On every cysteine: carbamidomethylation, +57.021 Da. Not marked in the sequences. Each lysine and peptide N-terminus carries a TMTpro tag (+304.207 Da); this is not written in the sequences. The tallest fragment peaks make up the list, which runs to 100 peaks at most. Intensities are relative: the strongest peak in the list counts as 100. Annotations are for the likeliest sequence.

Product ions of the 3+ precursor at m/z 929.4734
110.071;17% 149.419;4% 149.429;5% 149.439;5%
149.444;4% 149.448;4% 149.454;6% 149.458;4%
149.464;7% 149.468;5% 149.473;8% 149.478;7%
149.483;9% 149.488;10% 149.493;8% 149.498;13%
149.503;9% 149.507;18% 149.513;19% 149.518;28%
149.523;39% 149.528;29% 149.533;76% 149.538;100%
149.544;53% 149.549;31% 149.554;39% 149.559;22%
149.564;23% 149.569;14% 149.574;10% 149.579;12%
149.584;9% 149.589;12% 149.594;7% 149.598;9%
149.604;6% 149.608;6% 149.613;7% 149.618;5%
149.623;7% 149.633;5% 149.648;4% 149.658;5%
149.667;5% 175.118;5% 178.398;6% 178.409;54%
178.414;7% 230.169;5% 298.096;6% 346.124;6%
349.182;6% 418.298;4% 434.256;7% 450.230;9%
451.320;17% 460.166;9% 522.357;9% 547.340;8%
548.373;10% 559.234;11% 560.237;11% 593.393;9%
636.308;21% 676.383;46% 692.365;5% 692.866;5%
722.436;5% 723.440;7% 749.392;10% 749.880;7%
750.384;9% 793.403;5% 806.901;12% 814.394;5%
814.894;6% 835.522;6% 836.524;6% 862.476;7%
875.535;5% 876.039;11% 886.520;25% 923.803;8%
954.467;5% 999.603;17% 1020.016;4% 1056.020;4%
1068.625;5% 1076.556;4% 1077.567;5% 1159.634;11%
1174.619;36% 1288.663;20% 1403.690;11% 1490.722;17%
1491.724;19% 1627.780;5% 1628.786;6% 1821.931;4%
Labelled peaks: y1 +R at 175.118 | y3 +SS at 349.182 | y4 +T at 450.230 | y5 +W at 636.308 | y6 +I at 749.392 | y7 +L at 862.476 | y9 +SQ at 1077.567 | y10 +P at 1174.619 | y11 +N at 1288.663 | y12 +D at 1403.690 | y13 +S at 1490.722 | y14 +H at 1627.780 | y14^2+ at 814.394 | y18^2+ at 1056.020 | b1 +E at 434.256 | b2 +L at 547.340 | b3 +E at 676.383 | b5 +PL at 886.520 | b6 +L at 999.603 | b7 +C at 1159.634 | b9^2+ +HS at 692.365 | b10^2+ +D at 749.880 | b11^2+ +N at 806.901 | b14-NH3^2+ at 954.467 | precursor-NH3^3+ at 923.803 | imm(H) at 110.071 | b9^2+ M+1 at 692.866 | b10^2+ M+1 at 750.384 | y14^2+ M+1 at 814.894 | y13 M+1 at 1491.724 | y14 M+1 at 1628.786
Best match: ELEPLLCHSDNPSQLIWTSSR
Probability: 99%
Molecular formula: C115[13C]7H193N31[15N]2O39S | Mass error: -1.6 ppm | Explained intensity: 29% | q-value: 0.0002 | Protein's organism: Homo sapiens | Neutral mass: 2785.398 Da | Order taken from the database: P4-L5, S13-Q14

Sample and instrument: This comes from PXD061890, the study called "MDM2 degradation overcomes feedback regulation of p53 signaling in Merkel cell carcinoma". Sample source (organism): Homo sapiens. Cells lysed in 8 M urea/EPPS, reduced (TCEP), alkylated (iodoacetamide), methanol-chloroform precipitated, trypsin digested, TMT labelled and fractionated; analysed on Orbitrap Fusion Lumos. Cleavage enzyme: trypsin. These are HCD spectra acquired on Orbitrap Fusion Lumos.